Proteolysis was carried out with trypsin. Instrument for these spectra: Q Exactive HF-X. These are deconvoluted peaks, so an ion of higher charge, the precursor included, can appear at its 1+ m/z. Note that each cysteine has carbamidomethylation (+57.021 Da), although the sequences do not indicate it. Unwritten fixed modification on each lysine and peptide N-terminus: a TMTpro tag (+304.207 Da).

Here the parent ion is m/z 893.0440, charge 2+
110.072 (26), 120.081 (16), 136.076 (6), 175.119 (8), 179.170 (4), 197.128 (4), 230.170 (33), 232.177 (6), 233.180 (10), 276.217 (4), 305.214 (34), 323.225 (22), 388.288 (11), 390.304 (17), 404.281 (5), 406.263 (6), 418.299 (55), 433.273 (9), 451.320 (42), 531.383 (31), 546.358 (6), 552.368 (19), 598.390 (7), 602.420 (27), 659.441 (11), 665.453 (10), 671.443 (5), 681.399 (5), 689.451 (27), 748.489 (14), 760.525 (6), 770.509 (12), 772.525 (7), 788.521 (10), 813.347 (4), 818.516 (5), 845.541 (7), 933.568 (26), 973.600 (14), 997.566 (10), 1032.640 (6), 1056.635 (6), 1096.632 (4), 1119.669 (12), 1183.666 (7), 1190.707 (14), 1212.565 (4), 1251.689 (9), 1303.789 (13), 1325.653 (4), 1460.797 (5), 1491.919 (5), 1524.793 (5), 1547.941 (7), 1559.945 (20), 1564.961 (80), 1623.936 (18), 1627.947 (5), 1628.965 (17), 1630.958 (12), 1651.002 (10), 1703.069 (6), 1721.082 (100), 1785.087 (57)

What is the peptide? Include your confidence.
LLASVGQM[+15.9949]LTK 99%

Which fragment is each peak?
305.214 [tag ion]; 390.304 [a1]; 418.299 [b1]; 451.320 [y1]; 531.383 [b2]; 552.368 [y2]; 602.420 [b3]; 665.453 [y3]; 671.443 [b4-H2O]; 689.451 [b4]; 748.489 [y4-CH4SO]; 760.525 [a5]; 770.509 [b5-H2O]; 788.521 [b5]; 845.541 [b6]; 933.568 [y6-CH4SO]; 973.600 [b7]; 997.566 [y6]; 1032.640 [y7-CH4SO]; 1056.635 [b8-CH4SO]; 1096.632 [y7]; 1119.669 [y8-CH4SO]; 1183.666 [y8]; 1190.707 [y9-CH4SO]; 1303.789 [y10-CH4SO]; 1785.087 [prec]

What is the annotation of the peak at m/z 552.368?
The m/z 552.368 peak is y2, meaning the last 2 residues (TK), charge 1+.

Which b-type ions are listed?
b1, b2, b3, b4, b5, b6 and b7.

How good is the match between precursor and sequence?
Theoretical m/z 893.0436; mass error +0.4 ppm.

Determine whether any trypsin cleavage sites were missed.
None present.